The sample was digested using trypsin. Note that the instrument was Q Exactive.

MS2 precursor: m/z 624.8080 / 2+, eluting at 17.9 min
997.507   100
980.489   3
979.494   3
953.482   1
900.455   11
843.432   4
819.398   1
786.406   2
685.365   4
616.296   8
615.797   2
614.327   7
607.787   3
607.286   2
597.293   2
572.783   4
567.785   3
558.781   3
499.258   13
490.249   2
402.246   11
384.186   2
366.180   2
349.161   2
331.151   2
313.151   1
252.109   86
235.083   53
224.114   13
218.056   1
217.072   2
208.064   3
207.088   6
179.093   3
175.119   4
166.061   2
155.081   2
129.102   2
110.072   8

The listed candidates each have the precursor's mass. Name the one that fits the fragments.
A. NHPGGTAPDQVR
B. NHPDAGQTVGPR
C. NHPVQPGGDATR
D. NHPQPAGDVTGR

A; NHPGGTAPDQVR. Looking at matched b and y ions, we get 12 for A, 7 for B, 7 for C and 7 for D.

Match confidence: firm
What each peak is:
mz,ion
110.072,immonium H
155.081,PG internal
175.119,y1
224.114,a2
235.083,b2-NH3
252.109,b2
313.151,PGGT internal
331.151,b3-H2O
349.161,b3
384.186,PGGTA internal
402.246,y3
490.249,y10-H2O(2+)
499.258,y10(2+)
558.781,y11-H2O(2+)
567.785,y11(2+)
597.293,y5-NH3
614.327,y5
615.797,prec-H2O(2+)
616.296,prec-NH3(2+)
685.365,y6
786.406,y7
843.432,y8
900.455,y9
979.494,y10-H2O
980.489,y10-NH3
997.507,y10